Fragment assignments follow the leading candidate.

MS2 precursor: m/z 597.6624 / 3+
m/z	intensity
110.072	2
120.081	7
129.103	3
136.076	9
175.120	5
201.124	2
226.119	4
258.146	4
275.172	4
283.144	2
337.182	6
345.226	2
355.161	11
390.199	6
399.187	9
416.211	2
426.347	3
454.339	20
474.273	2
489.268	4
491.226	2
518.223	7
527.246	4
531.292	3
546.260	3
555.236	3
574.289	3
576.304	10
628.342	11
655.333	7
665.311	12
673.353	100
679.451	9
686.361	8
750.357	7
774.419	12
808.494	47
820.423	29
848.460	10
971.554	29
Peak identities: 120.081 imm F | 129.103 y1-H2O | 136.076 imm Y | 226.119 int(PQ) | 258.146 y2-NH3 | 275.172 y2 | 337.182 y6 2+ | 355.161 int(PQE) | 390.199 y3 | 399.187 int(PSVD) | 426.347 a4 | 454.339 b4 | 489.268 y4 | 518.223 int(PQEY) | 527.246 int(PSVDQ) | 576.304 y5 | 673.353 y6 | 679.451 b6 | 808.494 b7 | 820.423 y7 | 971.554 b8
Putative peptide: KLVIPQEYFPSVDQK (confidence 99%)
Mods: none | Calculated mass: 1789.9614 Da | Share of listed intensity explained: 77% | Cleavages seen: 9 of 14 | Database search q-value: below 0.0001 | Organism: Toxoplasma gondii

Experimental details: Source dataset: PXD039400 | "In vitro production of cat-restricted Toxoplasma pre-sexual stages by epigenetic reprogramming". The study covers Homo sapiens and Toxoplasma gondii RH. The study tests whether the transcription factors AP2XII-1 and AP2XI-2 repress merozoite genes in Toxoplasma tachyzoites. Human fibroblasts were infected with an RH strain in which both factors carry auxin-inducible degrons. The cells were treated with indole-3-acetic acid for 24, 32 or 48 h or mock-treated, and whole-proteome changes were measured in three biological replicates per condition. Sample conditions: strain: RH AP2XII-1 mAID / AP2XI-2 mAID; material: infected human foreskin fibroblast cells; genotype: AP2XII-1 and AP2XI-2 conditional double knockdown (auxin-inducible degron); treatment: indole-3-acetic acid (AP2 depletion); time: 48 h; medium: DMEM with 10% fetal bovine serum. Protease for the digest: trypsin. Instrument for these spectra: Q Exactive HF.